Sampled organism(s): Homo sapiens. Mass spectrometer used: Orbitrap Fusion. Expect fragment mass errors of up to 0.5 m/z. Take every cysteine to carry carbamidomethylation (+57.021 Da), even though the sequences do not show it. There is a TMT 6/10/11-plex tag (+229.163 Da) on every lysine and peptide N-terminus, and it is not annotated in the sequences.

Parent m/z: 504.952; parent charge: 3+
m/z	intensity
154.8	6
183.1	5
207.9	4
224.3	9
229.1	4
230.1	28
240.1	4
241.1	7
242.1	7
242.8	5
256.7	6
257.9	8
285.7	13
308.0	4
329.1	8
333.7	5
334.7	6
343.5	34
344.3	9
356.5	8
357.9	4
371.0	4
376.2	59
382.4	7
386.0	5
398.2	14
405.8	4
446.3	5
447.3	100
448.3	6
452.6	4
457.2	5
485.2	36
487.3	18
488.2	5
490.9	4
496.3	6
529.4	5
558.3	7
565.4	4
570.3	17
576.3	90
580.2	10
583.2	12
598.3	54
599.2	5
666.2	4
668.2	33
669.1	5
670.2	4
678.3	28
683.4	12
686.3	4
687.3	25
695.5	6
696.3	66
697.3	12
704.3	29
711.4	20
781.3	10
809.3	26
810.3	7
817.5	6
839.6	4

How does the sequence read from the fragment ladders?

For precursor m/z 504.952 and charge 3+: neutral mass 1511.834 Da.

y series, reading in from the C-terminus, initial value water plus a proton (19.018):
y1 376.2: +357.2 = K(+229.16)
y2 447.3: +71.1 = A
y3 576.3: +129.0 = E
y4 704.3: +128.0 = Q
y5 817.5: +113.2 = L/I
Between the last y ion and the whole peptide (MH+): 695.3 = an unread stretch

b-ion ladder, read starting at the N-terminus, from a single proton (1.007):
b1 329.1: +328.1 = V with the terminal +229.16
b? 496.3: +167.2 = an unread stretch
b? 583.2: +86.9 = S
b? 696.3: +113.1 = L/I
b? 809.3: +113.0 = L/I

Putting the steps together: V[gap 167.2]SLLQEAK. This is not a full sequence. Read L as L or I.

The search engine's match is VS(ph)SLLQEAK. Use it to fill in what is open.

167.2: S(ph), 166.998 by calculation
Total: 1511.837 Da calculated, 1511.834 Da from the precursor.

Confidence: 0.98
Matched peaks:
m/z 224.3: y2²⁺
m/z 329.1: b1
m/z 356.5: b5-H3PO4²⁺
m/z 376.2: y1
m/z 398.2: b2-H3PO4
m/z 447.3: y2
m/z 448.3: y2 13C
m/z 485.2: b3-H3PO4 or b7-H3PO4²⁺
m/z 496.3: b2
m/z 558.3: y3-H2O
m/z 576.3: y3
m/z 583.2: b3
m/z 598.3: b4-H3PO4
m/z 599.2: b4-H3PO4 13C
m/z 678.3: b4-H2O
m/z 687.3: y4-NH3
m/z 696.3: b4
m/z 697.3: b4 13C
m/z 704.3: y4
m/z 711.4: b5-H3PO4
m/z 809.3: b5
m/z 810.3: b5 13C
m/z 817.5: y5
m/z 839.6: b6-H3PO4